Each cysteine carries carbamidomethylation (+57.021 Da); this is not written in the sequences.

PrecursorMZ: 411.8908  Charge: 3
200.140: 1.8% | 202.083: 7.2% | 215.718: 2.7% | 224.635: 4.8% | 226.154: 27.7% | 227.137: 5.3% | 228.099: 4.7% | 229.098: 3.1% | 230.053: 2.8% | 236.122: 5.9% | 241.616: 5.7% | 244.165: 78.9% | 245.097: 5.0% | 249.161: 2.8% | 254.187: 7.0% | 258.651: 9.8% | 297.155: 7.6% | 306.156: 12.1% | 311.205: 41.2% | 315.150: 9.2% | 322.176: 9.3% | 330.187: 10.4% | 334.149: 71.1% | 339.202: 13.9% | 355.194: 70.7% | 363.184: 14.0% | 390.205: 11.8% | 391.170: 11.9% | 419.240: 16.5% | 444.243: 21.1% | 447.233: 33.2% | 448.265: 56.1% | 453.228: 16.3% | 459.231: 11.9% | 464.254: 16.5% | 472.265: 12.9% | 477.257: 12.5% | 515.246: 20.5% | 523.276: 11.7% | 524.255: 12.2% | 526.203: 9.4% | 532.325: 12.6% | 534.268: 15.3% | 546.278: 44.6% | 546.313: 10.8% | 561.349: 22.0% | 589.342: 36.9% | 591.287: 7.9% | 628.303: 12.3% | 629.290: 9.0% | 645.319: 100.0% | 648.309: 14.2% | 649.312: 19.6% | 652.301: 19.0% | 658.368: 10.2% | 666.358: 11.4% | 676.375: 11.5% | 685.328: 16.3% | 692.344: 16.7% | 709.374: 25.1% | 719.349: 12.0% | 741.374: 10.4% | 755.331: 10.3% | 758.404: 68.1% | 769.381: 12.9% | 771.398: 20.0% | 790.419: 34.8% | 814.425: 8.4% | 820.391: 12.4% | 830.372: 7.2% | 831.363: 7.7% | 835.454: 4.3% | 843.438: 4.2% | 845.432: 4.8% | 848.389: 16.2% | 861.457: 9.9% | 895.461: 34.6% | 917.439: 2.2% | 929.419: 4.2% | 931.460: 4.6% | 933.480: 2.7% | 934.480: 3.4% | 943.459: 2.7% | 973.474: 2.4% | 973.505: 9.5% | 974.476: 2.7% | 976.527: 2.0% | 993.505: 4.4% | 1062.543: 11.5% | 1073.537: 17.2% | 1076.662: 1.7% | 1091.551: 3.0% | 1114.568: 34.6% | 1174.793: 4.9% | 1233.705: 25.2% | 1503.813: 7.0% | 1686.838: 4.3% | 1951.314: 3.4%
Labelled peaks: 645.319 = y6 | 244.165 = y2 | 355.194 = y3-H2O | 758.404 = y7 | 311.205 = a4 | 589.342 = b6 | 790.419 = b8 | 895.461 = y8 | 226.154 = y2-H2O | 561.349 = a6 | 444.243 = y4 | 419.240 = int. IS[-18.0106]VH | 339.202 = b4 | 306.156 = int. S[-18.0106]VH | 523.276 = y10-H2O(2+) | 676.375 = b7 | 741.374 = y7-NH3 | 658.368 = b7-H2O | 861.457 = b9 | 227.137 = y2-NH3 | 843.438 = b9-H2O | 974.476 = b10-NH3+i | 973.474 = b10-NH3 | 976.527 = y9-H2O
Peptide candidates:
- GIS[-18.0106]VHISNAEPK | 0.85
Elemental formula: C54H88N16O17
Theoretical neutral mass: 1232.6513 Da
Error: -0.6 ppm
Explained intensity: 42%
Bonds covered: 7 of 11
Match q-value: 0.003
Organism: Mus musculus
Precursor neutral mass: 1232.651 Da

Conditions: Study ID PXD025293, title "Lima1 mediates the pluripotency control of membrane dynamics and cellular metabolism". The material is from Mus musculus. The sample: treatment: proximity-dependent biotinylation of Lima1 interactors; extract: anti-biotin antibody enrichment of biotinylated peptides. Protein cleavage by trypsin. Recorded on timsTOF Pro. The peak lists were processed by MaxQuant, which moves fragments of known charge to their 1+ m/z.